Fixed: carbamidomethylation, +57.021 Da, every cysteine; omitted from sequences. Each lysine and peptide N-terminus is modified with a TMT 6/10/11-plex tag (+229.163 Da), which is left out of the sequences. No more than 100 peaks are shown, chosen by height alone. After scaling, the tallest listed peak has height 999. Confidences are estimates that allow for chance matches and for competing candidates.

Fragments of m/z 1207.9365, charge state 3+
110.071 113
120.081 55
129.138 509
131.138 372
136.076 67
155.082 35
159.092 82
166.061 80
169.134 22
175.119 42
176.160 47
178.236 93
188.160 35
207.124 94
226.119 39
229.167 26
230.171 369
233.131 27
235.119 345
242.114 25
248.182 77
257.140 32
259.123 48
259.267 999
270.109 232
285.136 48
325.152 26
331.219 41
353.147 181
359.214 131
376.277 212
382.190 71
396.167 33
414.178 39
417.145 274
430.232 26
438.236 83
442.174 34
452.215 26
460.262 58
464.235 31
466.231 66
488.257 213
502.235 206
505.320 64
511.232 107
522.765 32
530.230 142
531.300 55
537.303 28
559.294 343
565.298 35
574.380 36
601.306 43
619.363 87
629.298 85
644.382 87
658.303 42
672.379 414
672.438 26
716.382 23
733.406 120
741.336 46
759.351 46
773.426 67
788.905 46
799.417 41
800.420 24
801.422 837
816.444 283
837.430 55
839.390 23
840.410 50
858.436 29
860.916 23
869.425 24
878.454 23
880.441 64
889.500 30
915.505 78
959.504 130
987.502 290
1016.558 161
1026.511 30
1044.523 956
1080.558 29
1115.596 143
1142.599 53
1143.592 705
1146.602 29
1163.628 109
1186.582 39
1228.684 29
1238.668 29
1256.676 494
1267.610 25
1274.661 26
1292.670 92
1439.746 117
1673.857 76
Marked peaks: 376.277 y1 +K, 505.320 y2 +E, 619.363 y3 +N, 733.406 y4 +N, 880.441 y5 +M[Oxidation], 1080.558 y7 +TV, 869.425 y12 2+, 359.214 b1 +E, 488.257 b2 +E, 559.294 b3 +A, 672.379 b4 +L, 801.422 b5 +E, 987.502 b6 +W, 1044.523 b7 +G, 1143.592 b8 +V, 1256.676 b9 +L, 716.382 y4-NH3, 816.444 y5-CH4SO, 1016.558 y7-CH4SO, 1163.628 y8-CH4SO, 1292.670 y9-CH4SO, 1439.746 y10-CH4SO, 1673.857 y12-CH4SO, 837.430 y12-CH4SO 2+, 860.916 y12-NH3 2+, 1026.511 b7-H2O, 1238.668 b9-H2O, 331.219 a1, 460.262 a2, 531.300 a3, 644.382 a4, 773.426 a5, 959.504 a6, 1115.596 a8, 1228.684 a9, 155.082 int(PG), 207.124 int(PH-CO), 235.119 int(PH), 257.140 int(HF-CO), 270.109 int(PGD), 285.136 int(HF), 382.190 int(PHF), 396.167 int(HFE-H2O), 414.178 int(HFE), 417.145 int(PGDM[Oxidation]), 511.232 int(PHFE), 530.230 int(PGDM[Oxidation]I), 629.298 int(PGDM[Oxidation]IV), 658.303 int(PHFEF), 759.351 int(PHFEFT), 110.071 H immonium, 120.081 F immonium, 159.092 W immonium, 230.171 whole tag, 129.138 tag reporter, 131.138 tag reporter
Leading candidate: EEALEWGVLPGDM[Oxidation]IVPHFEFTVM[Oxidation]NNEK [near certain]
Modified residues: oxidation on M13 and oxidation on M23
Monoisotopic mass: 3620.7937 Da
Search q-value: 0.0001

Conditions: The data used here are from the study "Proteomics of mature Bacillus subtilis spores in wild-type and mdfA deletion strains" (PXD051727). The sample under study is from Bacillus subtilis PY79. The protein sample was treated with trypsin for digestion. Measured on Orbitrap Fusion.